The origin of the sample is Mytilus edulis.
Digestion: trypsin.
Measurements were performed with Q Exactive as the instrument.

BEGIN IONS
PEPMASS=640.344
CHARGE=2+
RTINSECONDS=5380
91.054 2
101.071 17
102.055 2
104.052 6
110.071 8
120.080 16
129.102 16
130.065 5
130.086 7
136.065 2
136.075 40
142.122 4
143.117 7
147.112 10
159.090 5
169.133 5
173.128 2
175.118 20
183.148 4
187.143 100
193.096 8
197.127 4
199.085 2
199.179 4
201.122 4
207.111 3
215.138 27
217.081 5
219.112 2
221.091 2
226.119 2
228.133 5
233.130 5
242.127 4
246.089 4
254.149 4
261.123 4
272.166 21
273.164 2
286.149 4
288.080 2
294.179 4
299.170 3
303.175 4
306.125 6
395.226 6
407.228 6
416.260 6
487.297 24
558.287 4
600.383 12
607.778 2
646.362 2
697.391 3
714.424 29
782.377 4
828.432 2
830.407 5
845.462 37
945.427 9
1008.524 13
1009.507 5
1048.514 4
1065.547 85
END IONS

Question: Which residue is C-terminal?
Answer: Arginine, i.e. R.

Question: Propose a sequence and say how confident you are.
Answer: TLGYMNIALQR
Estimated confidence: 99%

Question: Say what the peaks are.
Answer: 101.071 (immonium Q) | 104.052 (immonium M) | 136.075 (immonium Y) | 175.118 (y1) | 187.143 (a2) | 193.096 (internal-GY-CO) | 197.127 (b2-H2O) | 215.138 (b2) | 221.091 (internal-GY) | 228.133 (internal-NI) | 246.089 (internal-MN) | 254.149 (b3-H2O) | 286.149 (y2-NH3) | 299.170 (internal-NIA) | 303.175 (y2) | 416.260 (y3) | 487.297 (y4) | 600.383 (y5) | 697.391 (y6-NH3) | 714.424 (y6) | 828.432 (y7-NH3) | 845.462 (y7) | 1008.524 (y8) | 1048.514 (y9-NH3) | 1065.547 (y9)

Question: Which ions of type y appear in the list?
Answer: y1, y2, y3, y4, y5, y6, y7, y8 and y9.